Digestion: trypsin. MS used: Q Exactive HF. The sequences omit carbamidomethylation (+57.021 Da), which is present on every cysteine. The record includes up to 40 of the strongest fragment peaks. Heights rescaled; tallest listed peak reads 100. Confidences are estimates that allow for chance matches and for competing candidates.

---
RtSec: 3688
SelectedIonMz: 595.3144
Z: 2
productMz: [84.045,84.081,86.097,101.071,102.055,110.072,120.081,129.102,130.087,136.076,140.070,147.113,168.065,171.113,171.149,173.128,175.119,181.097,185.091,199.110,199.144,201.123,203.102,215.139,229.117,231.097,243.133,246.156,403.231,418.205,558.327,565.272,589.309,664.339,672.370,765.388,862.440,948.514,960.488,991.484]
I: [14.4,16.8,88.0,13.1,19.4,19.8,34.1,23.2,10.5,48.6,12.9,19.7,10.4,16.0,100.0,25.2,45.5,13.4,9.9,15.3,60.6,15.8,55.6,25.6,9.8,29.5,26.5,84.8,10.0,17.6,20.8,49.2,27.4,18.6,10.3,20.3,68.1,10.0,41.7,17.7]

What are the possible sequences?
VVEPTVFGDAR
How sure: 0.99

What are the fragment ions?
E-18 immonium = 84.045 | E immonium = 102.055 | F immonium = 120.081 | a2 = 171.149 | internal TV-28 = 173.128 | y1 = 175.119 | b2 = 199.144 | internal TV = 201.123 | internal VE = 229.117 | y2 = 246.156 | y4 = 418.205 | y5 = 565.272 | y6 = 664.339 | y7 = 765.388 | y8 = 862.440 | y9 = 991.484

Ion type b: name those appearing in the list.
b2.

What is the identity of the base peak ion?
The m/z 171.149 peak is a2, meaning the first 2 residues (VV), charge 1+, minus CO.

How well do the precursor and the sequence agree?
+0.3 ppm, based on a calculated m/z of 595.3142.